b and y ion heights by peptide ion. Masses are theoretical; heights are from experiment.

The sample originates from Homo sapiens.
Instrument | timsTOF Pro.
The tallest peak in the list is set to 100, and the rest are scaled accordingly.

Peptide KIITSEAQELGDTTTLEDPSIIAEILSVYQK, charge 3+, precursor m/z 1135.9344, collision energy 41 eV
	438.235;100% <y3+>
	537.303;19% <y4+>
	557.311;97% <b10++>
	624.335;49% <y5+>
	730.922;62% <y13++>
	737.419;49% <y6+>
	743.430;36% <b7+>
	850.503;43% <y7+>
	851.449;59% <b16++>
	852.956;56% <y15++>
	871.488;43% <b8+>
	973.484;56% <b18++>
	979.546;27% <y8+>
	1000.531;41% <b9+>
	1050.583;31% <y9+>
	1061.070;80% <y19++>
	1163.667;48% <y10+>
	1170.636;18% <b11+>
	1178.610;58% <b22++>
	1335.192;38% <b25++>

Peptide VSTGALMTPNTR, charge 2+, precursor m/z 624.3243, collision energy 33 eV
	487.262;74% <y4+>
	529.298;97% <b6+>
	588.310;100% <y5+>
	832.435;81% <y7+>
	1061.541;96% <y10+>
	1073.530;94% <b11+>
	1148.573;54% <y11+>

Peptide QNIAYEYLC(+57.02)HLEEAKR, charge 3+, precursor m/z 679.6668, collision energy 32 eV
	356.193;95% <b3+>
	521.759;44% <y8++>
	578.301;57% <y9++>
	590.293;5% <b5+>
	632.336;43% <y5+>
	659.832;5% <y10++>
	719.336;59% <b6+>
	724.354;87% <y11++>
	745.420;60% <y6+>
	805.885;75% <y12++>
	841.404;100% <y13++>
	882.479;65% <y7+>
	897.946;64% <y14++>
	1042.510;37% <y8+>
	1155.594;43% <y9+>
	1292.573;20% <b10+>
	1318.657;5% <y10+>
	1447.700;26% <y11+>

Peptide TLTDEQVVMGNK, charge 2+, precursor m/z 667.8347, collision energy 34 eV
	449.218;66% <y4+>
	548.286;74% <y5+>
	560.256;52% <b5+>
	647.354;63% <y6+>
	688.315;37% <b6+>
	775.413;100% <y7+>
	904.456;7% <y8+>
	1019.483;56% <y9+>
	1120.530;66% <y10+>

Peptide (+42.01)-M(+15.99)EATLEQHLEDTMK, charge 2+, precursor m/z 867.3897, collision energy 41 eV
	278.153;80% <y2+>
	319.096;100% <b2+>
	390.133;83% <b3+>
	491.181;89% <b4+>
	494.228;82% <y4+>
	604.265;71% <b5+>
	623.271;97% <y5+>
	736.355;59% <y6+>
	873.413;48% <y7+>
	998.425;89% <b8+>
	1001.472;61% <y8+>
	1130.515;97% <y9+>
	1456.626;41% <b12+>

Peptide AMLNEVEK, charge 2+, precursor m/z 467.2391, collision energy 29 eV
	276.155;59% <y2+>
	375.224;100% <y3+>
	504.266;91% <y4+>
	618.309;82% <y5+>
	731.393;90% <y6+>
	862.434;51% <y7+>

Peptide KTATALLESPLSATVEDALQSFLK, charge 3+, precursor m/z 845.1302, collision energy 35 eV
	402.235;74% <b4+>
	407.265;40% <y3+>
	473.272;99% <b5+>
	494.297;18% <y4+>
	586.356;67% <b6+>
	606.845;73% <b12++>
	622.356;89% <y5+>
	625.835;95% <y11++>
	692.888;87% <b14++>
	699.440;22% <b7+>
	704.870;78% <y13++>
	735.440;47% <y6+>
	742.422;47% <b15++>
	806.477;43% <y7+>
	828.483;43% <b8+>
	853.454;100% <y16++>
	915.515;37% <b9+>
	921.504;74% <y8+>
	974.517;96% <y18++>
	1050.547;26% <y9+>
	1149.615;57% <y10+>
	1194.139;69% <b23++>
	1212.683;54% <b12+>
	1321.700;43% <y12+>
	1408.732;51% <y13+>